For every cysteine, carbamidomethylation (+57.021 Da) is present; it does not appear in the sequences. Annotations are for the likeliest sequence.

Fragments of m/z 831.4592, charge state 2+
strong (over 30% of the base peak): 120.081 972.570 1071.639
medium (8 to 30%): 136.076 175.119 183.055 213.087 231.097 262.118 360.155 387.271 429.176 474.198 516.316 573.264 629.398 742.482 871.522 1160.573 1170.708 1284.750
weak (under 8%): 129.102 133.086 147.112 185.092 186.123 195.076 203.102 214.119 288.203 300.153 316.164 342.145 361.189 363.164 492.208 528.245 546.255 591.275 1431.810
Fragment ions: 1071.639 is y9+; 972.570 is y8+; 120.081 is immonium F; 262.118 is internal-FN; 175.119 is y1+; 1170.708 is y10+; 742.482 is y6+; 1284.750 is y11+; 573.264 is b5-H2O+; 213.087 is b2-H2O+; 871.522 is y7+; 387.271 is y3+; 360.155 is b3-H2O+; 629.398 is y5+; 231.097 is b2+; 474.198 is b4-H2O+; 516.316 is y4+; 591.275 is b5+; 288.203 is y2+; 186.123 is internal-NV-CO; 361.189 is internal-FNV; 492.208 is b4+; 214.119 is internal-NV; 1431.810 is y12+; 203.102 is a2+; 363.164 is internal-TFN
Proposed peptides: {"ETFNVVTELIEVIR": "firm, 99%"}
Monoisotopic mass: 1660.9036 Da; Error: +0.2 ppm; Explained intensity: 83%; Bond coverage: 12 of 13

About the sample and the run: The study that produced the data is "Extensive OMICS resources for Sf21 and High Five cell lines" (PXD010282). The study's record names Spodoptera frugiperda and Trichoplusia ni. Conditions of this sample: strain: Sf21; material: cells; extract: tryptic peptides, high pH reversed-phase prefractionated; method: MaxQuant Andromeda peak list, HCD FTMS. Proteins were cut into peptides with trypsin. Charge deconvolution was applied to those fragments whose charge was readable.